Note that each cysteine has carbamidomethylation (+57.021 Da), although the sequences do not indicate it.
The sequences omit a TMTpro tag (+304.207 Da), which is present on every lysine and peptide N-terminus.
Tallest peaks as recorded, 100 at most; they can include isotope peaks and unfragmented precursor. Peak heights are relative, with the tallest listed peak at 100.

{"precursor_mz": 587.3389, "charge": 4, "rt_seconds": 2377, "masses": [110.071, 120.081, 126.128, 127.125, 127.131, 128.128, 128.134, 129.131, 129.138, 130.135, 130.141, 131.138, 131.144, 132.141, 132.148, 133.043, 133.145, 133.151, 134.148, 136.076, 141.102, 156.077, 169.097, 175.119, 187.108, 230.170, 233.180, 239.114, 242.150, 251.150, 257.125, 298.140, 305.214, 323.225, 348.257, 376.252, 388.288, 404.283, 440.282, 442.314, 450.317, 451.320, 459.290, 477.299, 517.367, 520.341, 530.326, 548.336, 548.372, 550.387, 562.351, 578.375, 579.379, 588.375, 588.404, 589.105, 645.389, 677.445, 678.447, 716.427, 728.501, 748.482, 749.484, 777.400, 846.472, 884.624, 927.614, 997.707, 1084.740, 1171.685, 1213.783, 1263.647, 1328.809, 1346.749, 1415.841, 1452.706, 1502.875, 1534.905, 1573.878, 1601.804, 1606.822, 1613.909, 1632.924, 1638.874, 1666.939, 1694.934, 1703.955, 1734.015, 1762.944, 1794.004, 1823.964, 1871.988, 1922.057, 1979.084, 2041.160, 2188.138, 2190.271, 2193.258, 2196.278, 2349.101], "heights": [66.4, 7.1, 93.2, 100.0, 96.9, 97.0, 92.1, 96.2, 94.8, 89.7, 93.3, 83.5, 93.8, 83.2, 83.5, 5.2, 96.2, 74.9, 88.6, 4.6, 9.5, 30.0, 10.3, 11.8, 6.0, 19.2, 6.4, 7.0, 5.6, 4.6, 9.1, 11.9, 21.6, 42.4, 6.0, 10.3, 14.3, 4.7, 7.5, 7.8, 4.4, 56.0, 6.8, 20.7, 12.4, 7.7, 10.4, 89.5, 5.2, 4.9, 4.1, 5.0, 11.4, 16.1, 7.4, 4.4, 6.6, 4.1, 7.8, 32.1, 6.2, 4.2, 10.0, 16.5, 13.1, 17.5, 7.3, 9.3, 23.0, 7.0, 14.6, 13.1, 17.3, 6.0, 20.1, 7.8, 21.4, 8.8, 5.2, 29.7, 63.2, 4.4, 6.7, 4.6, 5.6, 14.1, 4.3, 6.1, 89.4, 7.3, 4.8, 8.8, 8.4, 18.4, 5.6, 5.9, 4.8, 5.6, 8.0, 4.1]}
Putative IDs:
* ATAPAESSDESIKK (prob. 99%)
Elemental formula: C83[13C]21H175N19[15N]6O34; Calculated mass: 2345.3260 Da; Precursor mass error: +0.2 ppm; From protein: Kalirin (Kalrn, P97924); Location: 2359-2372; Protein's organism: Rattus norvegicus; Measured neutral mass: 2345.326 Da; Order taken from the database: E6-I12
Peaks accounted for:
  126.128 reporter
  127.125 reporter
  127.131 reporter
  128.128 reporter
  128.134 reporter
  129.131 reporter
  129.138 reporter
  130.135 reporter
  130.141 reporter
  131.138 reporter
  131.144 reporter
  132.141 reporter
  132.148 reporter
  133.145 reporter
  133.151 reporter
  134.148 reporter
  298.140 int PAE
  305.214 intact tag
  348.257 a1
  376.252 b1
  442.314 y2++
  451.320 y1
  459.290 b2-H2O
  477.299 b2
  520.341 a3
  530.326 b3-H2O
  548.336 b3
  645.389 b4
  716.427 b5

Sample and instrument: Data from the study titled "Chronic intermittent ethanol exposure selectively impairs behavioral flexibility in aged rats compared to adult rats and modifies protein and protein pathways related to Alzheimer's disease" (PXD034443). In terms of species, the sample is from Rattus norvegicus. Sample conditions: material: hippocampus; time: young adult (8 weeks old at start); tmt mix: ethanol gavage and water gavage rats; fraction: 23. The proteins had been digested by trypsin. Source instrument: Q Exactive HF.